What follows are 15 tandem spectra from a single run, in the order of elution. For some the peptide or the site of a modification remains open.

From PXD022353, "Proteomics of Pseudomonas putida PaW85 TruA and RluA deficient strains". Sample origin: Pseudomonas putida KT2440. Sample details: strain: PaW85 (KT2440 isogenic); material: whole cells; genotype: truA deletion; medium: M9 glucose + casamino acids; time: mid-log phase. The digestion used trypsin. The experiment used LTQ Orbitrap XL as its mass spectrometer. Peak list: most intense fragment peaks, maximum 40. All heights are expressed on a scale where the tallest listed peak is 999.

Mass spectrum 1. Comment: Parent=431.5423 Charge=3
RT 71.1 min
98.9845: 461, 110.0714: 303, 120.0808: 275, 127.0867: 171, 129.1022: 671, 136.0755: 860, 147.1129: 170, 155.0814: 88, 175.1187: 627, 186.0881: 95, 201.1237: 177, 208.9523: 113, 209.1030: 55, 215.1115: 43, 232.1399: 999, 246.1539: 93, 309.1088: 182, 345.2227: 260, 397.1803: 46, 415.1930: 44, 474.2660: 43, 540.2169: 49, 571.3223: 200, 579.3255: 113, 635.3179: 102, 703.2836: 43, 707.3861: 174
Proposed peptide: EGYAHYPEVAR picked at isotope +1
Match confidence: 0.99
Alternatives: none in contention
Ions assigned: y1 = 175.1187, y2 = 246.1539, y3 = 345.2227, y4 = 474.2660, y5 = 571.3223, b5-H2O = 540.2169, b6-H2O = 703.2836, imm H = 110.0714, imm Y = 136.0755

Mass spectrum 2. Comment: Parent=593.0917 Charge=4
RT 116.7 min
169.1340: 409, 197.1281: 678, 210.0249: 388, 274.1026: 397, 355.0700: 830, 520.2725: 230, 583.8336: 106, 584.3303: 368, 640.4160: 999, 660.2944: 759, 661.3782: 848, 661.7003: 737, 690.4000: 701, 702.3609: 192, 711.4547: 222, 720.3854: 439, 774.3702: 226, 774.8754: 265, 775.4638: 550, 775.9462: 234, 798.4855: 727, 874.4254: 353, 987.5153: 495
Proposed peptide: AKKKPLETVTPDALGVSLASTNK picked at isotope +1
Match confidence: 0.60
Alternatives: none in contention
Ions assigned: y5 = 520.2725, y7 = 720.3854, b13 2+ = 690.4000, b15 2+ = 775.4638

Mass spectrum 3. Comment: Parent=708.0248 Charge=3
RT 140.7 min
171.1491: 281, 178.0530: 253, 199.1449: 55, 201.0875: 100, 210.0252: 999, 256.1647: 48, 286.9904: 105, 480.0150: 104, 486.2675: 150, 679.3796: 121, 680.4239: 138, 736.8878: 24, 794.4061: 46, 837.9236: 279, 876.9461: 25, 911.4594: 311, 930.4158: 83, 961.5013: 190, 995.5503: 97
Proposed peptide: EAVFSDDGVRATLVTAQGER picked at isotope +1
Match confidence: 0.65
Alternatives: EAVFSDDGVRATIVTAQGER picked at isotope +1 (0.25)
These differ only by I and L, which have the same mass.
Ions assigned (best match): y13 2+ = 679.3796, y14 2+ = 736.8878, y15 2+ = 794.4061, y16 2+ = 837.9236, y17 2+ = 911.4594, b2 = 201.0875

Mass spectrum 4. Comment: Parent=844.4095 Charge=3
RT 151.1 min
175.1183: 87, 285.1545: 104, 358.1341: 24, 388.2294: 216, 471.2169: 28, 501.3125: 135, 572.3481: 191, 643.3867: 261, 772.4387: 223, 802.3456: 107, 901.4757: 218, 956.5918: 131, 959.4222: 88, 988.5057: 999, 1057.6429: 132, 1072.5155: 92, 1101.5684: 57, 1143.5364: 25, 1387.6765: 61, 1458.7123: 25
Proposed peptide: EKGAQN[Deamidated]GC[Carbamidomethyl]ILAGDDISEEAAIAAAR
Match confidence: 0.90
Alternatives: EKGAQ[Deamidated]NGC[Carbamidomethyl]ILAGDDISEEAAIAAAR (0.05)
The fragments leave the site open.
Ions assigned (best match): y1 = 175.1183, y4 = 388.2294, y5 = 501.3125, y6 = 572.3481, y7 = 643.3867, y8 = 772.4387, y9 = 901.4757, y10 = 988.5057, y11 = 1101.5684, b9 = 959.4222, b10 = 1072.5155, b11 = 1143.5364, b9-H2O 2+ = 471.2169

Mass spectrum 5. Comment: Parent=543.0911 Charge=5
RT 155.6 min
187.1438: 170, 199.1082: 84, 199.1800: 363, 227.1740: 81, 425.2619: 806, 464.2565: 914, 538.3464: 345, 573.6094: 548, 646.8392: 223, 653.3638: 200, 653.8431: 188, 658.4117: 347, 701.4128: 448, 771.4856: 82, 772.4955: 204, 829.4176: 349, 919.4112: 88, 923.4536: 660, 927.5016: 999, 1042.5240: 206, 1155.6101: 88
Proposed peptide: VPKEQLGISTTTYHLDPEYLHIR picked at isotope +1
Match confidence: 0.90
Alternatives: none in contention
Ions assigned: y3 = 425.2619, y4 = 538.3464, y5 = 701.4128, y7 = 927.5016, y7 2+ = 464.2565, y8 = 1042.5240, y9 = 1155.6101, y10 2+ = 646.8392, y13 2+ = 829.4176, y15 2+ = 923.4536, PKEQLG internal = 653.3638

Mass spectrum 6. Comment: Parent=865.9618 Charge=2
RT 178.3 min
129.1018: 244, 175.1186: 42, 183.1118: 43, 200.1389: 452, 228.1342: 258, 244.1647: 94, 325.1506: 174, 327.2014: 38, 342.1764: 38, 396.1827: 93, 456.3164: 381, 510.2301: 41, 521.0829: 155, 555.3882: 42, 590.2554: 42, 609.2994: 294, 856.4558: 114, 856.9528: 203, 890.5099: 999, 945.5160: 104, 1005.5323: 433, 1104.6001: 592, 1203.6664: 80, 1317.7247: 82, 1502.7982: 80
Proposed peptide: QVNANVVDPSFIASIR picked at isotope +1
Match confidence: 0.98
Alternatives: none in contention
Ions assigned: y1 = 175.1186, y8 = 890.5099, y9 = 1005.5323, y10 = 1104.6001, y11 = 1203.6664, y12 = 1317.7247, y14 = 1502.7982, b2 = 228.1342, b3 = 342.1764, b3-NH3 = 325.1506, b4-NH3 = 396.1827, b5-NH3 = 510.2301, b6-NH3 = 609.2994, a2 = 200.1389, parent-H2O 2+ = 856.4558, parent-NH3 2+ = 856.9528

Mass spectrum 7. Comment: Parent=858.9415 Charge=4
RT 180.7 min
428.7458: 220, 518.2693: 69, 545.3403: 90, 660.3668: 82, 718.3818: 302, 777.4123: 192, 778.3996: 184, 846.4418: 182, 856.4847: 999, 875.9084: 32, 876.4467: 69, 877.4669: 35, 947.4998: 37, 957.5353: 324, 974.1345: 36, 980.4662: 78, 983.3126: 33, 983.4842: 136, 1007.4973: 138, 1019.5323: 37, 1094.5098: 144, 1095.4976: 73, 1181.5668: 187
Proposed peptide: GAFDPHNQLNPGKIC[Carbamidomethyl]TPLGSAEGLTPVDGVTLR picked at isotope +1
Match confidence: 0.90
Alternatives: none in contention
Ions assigned: y5 = 545.3403, y6 = 660.3668, y8 = 856.4847, y8 2+ = 428.7458, y9 = 957.5353, b9 = 980.4662, b10 = 1094.5098, b16 2+ = 875.9084, b23 2+ = 1181.5668, y20-H2O 2+ = 1019.5323

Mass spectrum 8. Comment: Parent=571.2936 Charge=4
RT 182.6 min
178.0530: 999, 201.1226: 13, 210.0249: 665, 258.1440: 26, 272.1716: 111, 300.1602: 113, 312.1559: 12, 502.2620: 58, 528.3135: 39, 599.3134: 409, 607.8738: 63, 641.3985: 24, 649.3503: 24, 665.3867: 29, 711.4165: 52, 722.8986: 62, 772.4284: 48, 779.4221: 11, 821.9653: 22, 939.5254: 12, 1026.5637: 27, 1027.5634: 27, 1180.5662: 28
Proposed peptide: SGLAAEQVGHMVMGTVIPTEPR picked at isotope +2
Match confidence: 0.60
Alternatives: none in contention
Ions assigned: y2 = 272.1716, y4 = 502.2620, y5 = 599.3134, y5 2+ = 300.1602, b3 = 258.1440, b12 = 1180.5662

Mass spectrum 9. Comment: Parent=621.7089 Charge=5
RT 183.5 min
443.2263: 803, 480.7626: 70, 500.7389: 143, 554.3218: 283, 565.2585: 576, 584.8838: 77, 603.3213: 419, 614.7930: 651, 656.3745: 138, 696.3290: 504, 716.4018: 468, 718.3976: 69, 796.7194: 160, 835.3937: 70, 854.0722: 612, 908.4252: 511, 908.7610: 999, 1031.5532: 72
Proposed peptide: ALPVYGDGQQIRDWLYVEDHC[Carbamidomethyl]SGIRR picked at isotope +1
Match confidence: 0.90
Alternatives: none in contention
Ions assigned: y7 2+ = 443.2263, y8 2+ = 500.7389, y9 2+ = 565.2585, y10 2+ = 614.7930, y11 2+ = 696.3290, y19 3+ = 796.7194, y21 3+ = 854.0722, y22 3+ = 908.4252, y22 3+ M+1 = 908.7610

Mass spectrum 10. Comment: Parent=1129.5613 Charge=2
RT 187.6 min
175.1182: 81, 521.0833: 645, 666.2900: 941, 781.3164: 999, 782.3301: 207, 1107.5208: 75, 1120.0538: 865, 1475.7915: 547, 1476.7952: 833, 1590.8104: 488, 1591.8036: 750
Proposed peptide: HREAGDDLVVVLSAMSGETNR picked at isotope +2
Match confidence: 0.60
Alternatives: none in contention
Ions assigned: y1 = 175.1182, y14 = 1475.7915, y15 = 1590.8104, b6 = 666.2900, b7 = 781.3164, parent-NH3 2+ = 1120.0538, y14 M+1 = 1476.7952, y15 M+1 = 1591.8036

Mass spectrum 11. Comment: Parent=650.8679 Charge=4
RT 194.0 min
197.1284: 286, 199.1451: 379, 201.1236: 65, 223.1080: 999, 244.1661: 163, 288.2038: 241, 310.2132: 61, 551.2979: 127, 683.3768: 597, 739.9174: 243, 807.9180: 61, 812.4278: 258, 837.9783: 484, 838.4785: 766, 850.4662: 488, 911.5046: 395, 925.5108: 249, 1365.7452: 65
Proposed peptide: GGTALAVNAGLPVLPIAHNAGKFWPK picked at isotope +1
Match confidence: 0.60
Alternatives: none in contention
Ions assigned: y2 = 244.1661, y12 = 1365.7452, y12 2+ = 683.3768, y13 2+ = 739.9174, y15 2+ = 837.9783, b10 = 812.4278, b11 = 925.5108, LPV internal = 310.2132, y15 2+ M+1 = 838.4785

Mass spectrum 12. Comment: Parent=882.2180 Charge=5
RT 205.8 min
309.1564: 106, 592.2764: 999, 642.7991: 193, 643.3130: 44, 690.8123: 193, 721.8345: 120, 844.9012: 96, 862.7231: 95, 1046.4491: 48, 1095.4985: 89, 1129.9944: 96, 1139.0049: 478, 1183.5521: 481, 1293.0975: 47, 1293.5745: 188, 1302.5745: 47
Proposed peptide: MPSALDNRPMRFDEWEDVSPQTIFVSATPGPYEAEHAGR picked at isotope +3
Match confidence: 0.55
Alternatives: none in contention
Ions assigned: y11 = 1183.5521, y11 2+ = 592.2764, y12 2+ = 642.7991, y14 2+ = 721.8345, y16 2+ = 844.9012, b18 2+ = 1095.4985, b19 2+ = 1139.0049, b19-H2O 2+ = 1129.9944, b22-NH3 2+ = 1293.5745

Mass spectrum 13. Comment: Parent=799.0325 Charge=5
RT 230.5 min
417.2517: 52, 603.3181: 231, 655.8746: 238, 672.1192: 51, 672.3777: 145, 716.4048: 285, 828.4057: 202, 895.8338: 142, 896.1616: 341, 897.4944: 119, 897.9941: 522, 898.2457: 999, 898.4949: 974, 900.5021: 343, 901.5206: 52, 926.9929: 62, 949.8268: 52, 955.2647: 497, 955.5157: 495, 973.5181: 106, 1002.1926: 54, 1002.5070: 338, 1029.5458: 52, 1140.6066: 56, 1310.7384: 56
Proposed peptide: TANNPLLQSHDLPPFSQIRAEHVLPAIEAILADNRK picked at isotope +2
Match confidence: 0.45
Alternatives: TANN[Deamidated]PLLQSHDLPPFSQIRAEHVLPAIEAILADNRK picked at isotope +1 (0.05); TAN[Deamidated]NPLLQSHDLPPFSQIRAEHVLPAIEAILADNRK picked at isotope +1 (0.05)
Deamidation and a 13C precursor both add about 1 Da.
Ions assigned (best match): y3 = 417.2517, y5 = 603.3181, y6 = 716.4048, y12 = 1310.7384, y12 2+ = 655.8746, y24 3+ = 895.8338, b26 3+ = 949.8268, y24 3+ M+1 = 896.1616

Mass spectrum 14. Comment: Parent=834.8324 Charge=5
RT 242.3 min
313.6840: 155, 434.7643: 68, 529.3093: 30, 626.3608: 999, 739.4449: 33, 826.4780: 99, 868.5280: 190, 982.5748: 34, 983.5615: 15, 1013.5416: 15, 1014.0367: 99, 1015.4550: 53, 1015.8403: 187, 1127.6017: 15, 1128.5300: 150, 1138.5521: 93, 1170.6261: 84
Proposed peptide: ATSDHGFAIDLPWELADGKLHVIEVTNDLGQSLPGSPIR picked at isotope +1
Match confidence: 0.55
Alternatives: none in contention
Ions assigned: y5 = 529.3093, y6 = 626.3608, y6 2+ = 313.6840, y7 = 739.4449, y8 = 826.4780, b10 = 1015.4550, b11 = 1128.5300, b28 3+ = 1015.8403

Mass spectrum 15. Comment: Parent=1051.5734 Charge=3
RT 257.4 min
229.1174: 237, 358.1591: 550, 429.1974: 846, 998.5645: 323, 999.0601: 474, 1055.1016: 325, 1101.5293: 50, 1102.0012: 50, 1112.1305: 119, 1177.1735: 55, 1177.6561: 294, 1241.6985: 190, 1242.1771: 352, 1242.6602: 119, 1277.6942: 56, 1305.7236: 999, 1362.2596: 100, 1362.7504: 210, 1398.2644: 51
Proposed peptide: DIEAIGAEMILGNTFHLWLRPGTEVIKK picked at isotope +1
Match confidence: 0.90
Alternatives: none in contention
Ions assigned: y17 2+ = 998.5645, y18 2+ = 1055.1016, y20 2+ = 1177.1735, y21 2+ = 1241.6985, y23 2+ = 1305.7236, y24 2+ = 1362.2596, b2 = 229.1174, b3 = 358.1591, b4 = 429.1974, y17 2+ M+1 = 999.0601, y24 2+ M+1 = 1362.7504